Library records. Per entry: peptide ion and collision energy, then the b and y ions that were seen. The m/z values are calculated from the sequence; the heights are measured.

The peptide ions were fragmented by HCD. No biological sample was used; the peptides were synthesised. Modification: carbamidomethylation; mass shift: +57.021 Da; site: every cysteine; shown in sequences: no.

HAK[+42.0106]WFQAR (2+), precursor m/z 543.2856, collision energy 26
- 175.119,100 "y1"
- 209.103,789 "b2"
- 246.156,40 "y2"
- 374.215,60 "y3"
- 379.209,180 "b3"
- 439.238,10 "y6^2"
- 474.756,40 "y7^2"
- 521.283,190 "y4"
- 565.288,80 "b4"
- 707.362,470 "y5"
- 712.357,70 "b5"
- 840.415,70 "b6"
- 877.468,999 "y6"
- 911.452,50 "b7"
- 948.505,809 "y7"

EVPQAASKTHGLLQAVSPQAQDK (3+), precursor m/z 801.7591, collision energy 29
- 147.113,38 "y1"
- 229.118,269 "b2"
- 262.140,115 "y2"
- 343.677,38 "y6^2"
- 390.198,115 "y3"
- 461.235,154 "y4"
- 525.267,77 "b5"
- 610.325,77 "b12^2"
- 666.867,38 "b13^2"
- 686.347,653 "y6"
- 730.896,38 "b14^2"
- 746.399,115 "y14^2"
- 766.415,115 "b15^2"
- 773.379,922 "y7"
- 796.923,38 "y15^2"
- 860.971,77 "y16^2"
- 872.447,576 "y8"
- 904.487,231 "y17^2"
- 940.005,384 "y18^2"
- 943.484,653 "y9"
- 975.524,692 "y19^2"
- 1039.553,154 "y20^2"
- 1071.543,423 "y10"
- 1088.079,999 "y21^2"
- 1184.627,231 "y11"
- 1354.733,115 "y13"

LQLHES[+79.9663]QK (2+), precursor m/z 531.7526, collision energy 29
- 147.113,180 "y1"
- 242.150,999 "b2"
- 275.171,70 "y2"
- 354.639,20 "y5^2"
- 355.234,120 "b3"
- 411.181,80 "y6^2"
- 442.170,60 "y3"
- 475.211,70 "y7^2"
- 492.293,140 "b4"
- 571.212,40 "y4"
- 621.336,80 "b5"
- 708.271,250 "y5"
- 788.334,10 "b6"
- 821.355,470 "y6"
- 916.392,10 "b7"

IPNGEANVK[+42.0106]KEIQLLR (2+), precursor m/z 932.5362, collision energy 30
- 175.119,180 "y1"
- 211.144,70 "b2"
- 325.187,30 "b3"
- 382.208,20 "b4"
- 401.287,70 "y3"
- 511.251,120 "b5"
- 529.346,120 "y4"
- 582.288,60 "b6"
- 642.430,150 "y5"
- 677.414,40 "y11^2"
- 696.331,70 "b7"
- 770.446,160 "y13^2"
- 771.472,180 "y6"
- 795.400,80 "b8"
- 827.468,130 "y14^2"
- 875.994,999 "y15^2"
- 899.567,220 "y7"
- 965.505,40 "b9"
- 1069.673,340 "y8"
- 1168.741,120 "y9"
- 1282.784,150 "y10"
- 1353.821,160 "y11"
- 1539.885,40 "y13"
- 1653.928,110 "y14"

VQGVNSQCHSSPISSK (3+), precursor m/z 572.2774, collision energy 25
- 228.134,150 "b2"
- 285.156,20 "b3"
- 321.177,10 "y3"
- 531.314,10 "y5"
- 609.283,40 "y11^2"
- 666.304,110 "y12^2"
- 705.378,10 "y7"
- 715.838,40 "y13^2"
- 744.349,999 "y14^2"
- 808.378,60 "y15^2"

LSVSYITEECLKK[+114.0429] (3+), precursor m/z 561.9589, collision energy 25
- 201.123,729 "b2"
- 261.156,629 "y1"
- 300.192,60 "b3"
- 331.686,70 "y4^2"
- 389.251,310 "y2"
- 460.729,130 "y6^2"
- 502.335,180 "y3"
- 511.253,569 "y7^2"
- 550.287,270 "b5"
- 567.795,500 "y8^2"
- 649.326,390 "y9^2"
- 662.365,809 "y4"
- 663.371,300 "b6"
- 692.842,999 "y10^2"
- 712.361,90 "b12^2"
- 742.377,799 "y11^2"
- 785.893,949 "y12^2"
- 791.408,729 "y5"
- 893.461,70 "b8"
- 920.451,529 "y6"
- 1021.498,899 "y7"
- 1022.504,370 "b9"
- 1134.582,140 "y8"

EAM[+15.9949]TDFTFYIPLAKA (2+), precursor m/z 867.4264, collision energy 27
- 201.087,10 "b2"
- 218.150,110 "y2"
- 289.187,80 "y3"
- 348.122,80 "b3"
- 402.271,30 "y4"
- 449.170,20 "b4"
- 499.324,999 "y5"
- 564.197,40 "b5"
- 612.408,130 "y6"
- 711.265,30 "b6"
- 767.387,20 "y13^2"
- 775.471,100 "y7"
- 812.313,20 "b7"
- 922.540,120 "y8"
- 959.382,20 "b8"
- 1023.587,150 "y9"
- 1122.445,40 "b9"
- 1170.656,110 "y10"
- 1235.529,30 "b10"
- 1285.683,70 "y11"
- 1386.730,90 "y12"

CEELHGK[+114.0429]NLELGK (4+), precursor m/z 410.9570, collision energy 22
- 147.113,140 "y1"
- 159.113,40 "y3^2"
- 204.134,370 "y2"
- 280.176,110 "y5^2"
- 290.081,90 "b2"
- 317.218,999 "y3"
- 335.137,30 "b5^2"
- 361.494,70 "b8^3"
- 399.189,210 "b9^3"
- 419.123,80 "b3"
- 442.203,250 "b10^3"
- 446.261,519 "y4"
- 451.249,50 "y11^3"
- 484.716,50 "b7^2"
- 486.777,40 "y8^2"
- 494.263,60 "y12^3"
- 541.738,120 "b8^2"
- 555.307,30 "y9^2"
- 559.345,150 "y5"
- 598.280,100 "b9^2"
- 662.801,100 "b10^2"
- 673.388,40 "y6"

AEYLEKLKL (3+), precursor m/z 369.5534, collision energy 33
- 132.102,361 "y1"
- 201.087,433 "b2"
- 260.197,999 "y2"
- 315.713,36 "y5^2"
- 364.150,60 "b3"
- 372.255,144 "y6^2"
- 373.281,385 "y3"
- 453.787,144 "y7^2"
- 501.376,530 "y4"
- 630.419,975 "y5"
- 743.503,530 "y6"
- 906.566,24 "y7"